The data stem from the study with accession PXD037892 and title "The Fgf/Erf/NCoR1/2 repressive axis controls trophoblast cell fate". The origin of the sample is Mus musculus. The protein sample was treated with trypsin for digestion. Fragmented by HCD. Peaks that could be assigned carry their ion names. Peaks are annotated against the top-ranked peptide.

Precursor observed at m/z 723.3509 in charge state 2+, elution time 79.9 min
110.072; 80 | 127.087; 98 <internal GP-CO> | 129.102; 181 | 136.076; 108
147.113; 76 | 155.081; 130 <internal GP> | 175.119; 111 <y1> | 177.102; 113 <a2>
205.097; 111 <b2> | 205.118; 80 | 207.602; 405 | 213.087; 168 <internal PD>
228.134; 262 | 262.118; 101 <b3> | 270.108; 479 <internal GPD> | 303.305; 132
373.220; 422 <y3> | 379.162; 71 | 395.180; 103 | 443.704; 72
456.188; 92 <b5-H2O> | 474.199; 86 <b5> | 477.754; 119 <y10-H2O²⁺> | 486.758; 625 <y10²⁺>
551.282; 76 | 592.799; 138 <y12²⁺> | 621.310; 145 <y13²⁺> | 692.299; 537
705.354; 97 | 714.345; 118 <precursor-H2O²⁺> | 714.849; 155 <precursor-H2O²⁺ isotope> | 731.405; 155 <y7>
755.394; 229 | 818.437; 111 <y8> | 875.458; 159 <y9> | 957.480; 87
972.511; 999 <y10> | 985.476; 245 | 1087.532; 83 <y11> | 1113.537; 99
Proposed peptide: GFGPDPGSGTTVPTR
How sure: near certain
PTMs: none
Precursor error: -5.1 ppm
Share of listed intensity explained: 62%
Bond coverage: 9 of 14
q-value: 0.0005
Organism: Mus musculus
Precursor neutral mass: 1444.687 Da
Termini: one end was not made by the enzyme